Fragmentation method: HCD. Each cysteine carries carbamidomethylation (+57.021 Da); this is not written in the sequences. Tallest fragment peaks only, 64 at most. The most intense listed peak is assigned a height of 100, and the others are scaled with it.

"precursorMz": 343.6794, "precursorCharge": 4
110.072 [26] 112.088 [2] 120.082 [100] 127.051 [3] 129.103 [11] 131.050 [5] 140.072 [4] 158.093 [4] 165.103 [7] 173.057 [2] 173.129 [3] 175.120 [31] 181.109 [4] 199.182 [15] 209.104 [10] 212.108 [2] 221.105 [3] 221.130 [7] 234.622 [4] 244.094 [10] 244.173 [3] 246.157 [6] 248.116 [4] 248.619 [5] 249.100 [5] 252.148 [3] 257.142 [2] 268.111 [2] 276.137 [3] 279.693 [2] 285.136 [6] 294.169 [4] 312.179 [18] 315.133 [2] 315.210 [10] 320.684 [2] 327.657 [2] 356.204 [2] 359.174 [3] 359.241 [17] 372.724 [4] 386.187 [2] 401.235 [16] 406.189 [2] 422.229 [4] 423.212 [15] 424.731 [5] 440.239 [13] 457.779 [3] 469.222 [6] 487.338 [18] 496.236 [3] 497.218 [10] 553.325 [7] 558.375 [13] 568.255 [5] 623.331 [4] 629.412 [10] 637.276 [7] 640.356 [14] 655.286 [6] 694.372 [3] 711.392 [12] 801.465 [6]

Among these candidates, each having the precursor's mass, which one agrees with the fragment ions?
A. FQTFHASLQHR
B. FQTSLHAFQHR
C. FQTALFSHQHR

FQTFHASLQHR, listed as A. b and y ions with a match: 10 for A, 4 for B and 4 for C.

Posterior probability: 0.99
Marked peaks:
120.082,imm F
175.120,y1
110.072,imm H
312.179,y2
423.212,y3-NH3
640.356,y5
440.239,y3
711.392,y6
209.104,int(HA)
553.325,y4
285.136,int(FH)
424.731,y7++
158.093,y1-NH3
181.109,int(HA-CO)
422.229,y3-H2O
623.331,y5-NH3
294.169,y2-H2O
359.174,b3-H2O
276.137,b2
694.372,y6-NH3
257.142,int(FH-CO)
212.108,y3-NH3++
320.684,y5++
356.204,y6++
386.187,int(TFH)
112.088,imm R-NH3